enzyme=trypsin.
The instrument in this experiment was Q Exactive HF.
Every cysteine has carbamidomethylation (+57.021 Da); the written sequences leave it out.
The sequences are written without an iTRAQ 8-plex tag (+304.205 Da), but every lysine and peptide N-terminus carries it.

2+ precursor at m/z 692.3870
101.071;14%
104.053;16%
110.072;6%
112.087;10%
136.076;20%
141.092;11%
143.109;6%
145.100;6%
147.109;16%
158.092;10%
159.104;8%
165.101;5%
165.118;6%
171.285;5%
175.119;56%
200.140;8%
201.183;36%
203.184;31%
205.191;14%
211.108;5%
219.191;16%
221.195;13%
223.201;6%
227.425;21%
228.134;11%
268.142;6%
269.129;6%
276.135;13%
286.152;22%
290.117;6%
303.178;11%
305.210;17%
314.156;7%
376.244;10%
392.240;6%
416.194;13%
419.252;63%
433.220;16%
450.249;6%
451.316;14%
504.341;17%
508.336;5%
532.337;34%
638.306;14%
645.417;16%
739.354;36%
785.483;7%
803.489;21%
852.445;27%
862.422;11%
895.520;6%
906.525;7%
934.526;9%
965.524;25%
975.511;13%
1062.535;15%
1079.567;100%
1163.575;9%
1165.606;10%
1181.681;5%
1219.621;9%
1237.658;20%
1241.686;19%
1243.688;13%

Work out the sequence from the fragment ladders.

The 2+ precursor ion, m/z 692.3870, has neutral mass 1382.759 Da.

y-ion series, C-terminus onward, starting at 19.018 (water plus a proton):
y1 175.119: +156.101 = R
y2 303.178: +128.059 = Q
y3 450.249: +147.071 = F
y5 638.306: +188.057 = a gap that may be G + M (this step gives no order)
y6 739.354: +101.048 = T
y7 852.445: +113.091 = L/I
y8 965.524: +113.079 = L/I
How far from the last y ion to MH+? 418.24 = N with the terminal +304.21

We read the b series from the N-terminus, starting from a proton (1.007):
b1 419.252: +418.245 = N with the terminal +304.21
b2 532.337: +113.085 = L/I
b3 645.417: +113.080 = L/I
b5 803.489: +158.072 = a gap that may be A + S, or G + T (this step gives no order)
b6 934.526: +131.037 = M
Between the last b ion and the whole peptide (MH+ - H2O): 431.23 = an open gap

The complement of y 638.306 lies 57.02 from b 803.489: G

Calculated mass 1382.765 Da; matched peptide NLITGMFQR. Caveat: nothing in these steps tells L from I.

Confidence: 99%
Peak annotations: 175.119 y1 +R | 303.178 y2 +Q | 450.249 y3 +F | 638.306 y5 +GM | 739.354 y6 +T | 852.445 y7 +I | 965.524 y8 +L | 419.252 b1 +N | 532.337 b2 +L | 645.417 b3 +I | 803.489 b5 +TG | 934.526 b6 +M | 158.092 y1-NH3 | 286.152 y2-NH3 | 433.220 y3-NH3 | 785.483 b5-H2O | 504.341 a2 | 290.117 TGM internal | 101.071 Imm-Q | 104.053 Imm-M | 112.087 Imm-R-NH3 | 305.210 intact tag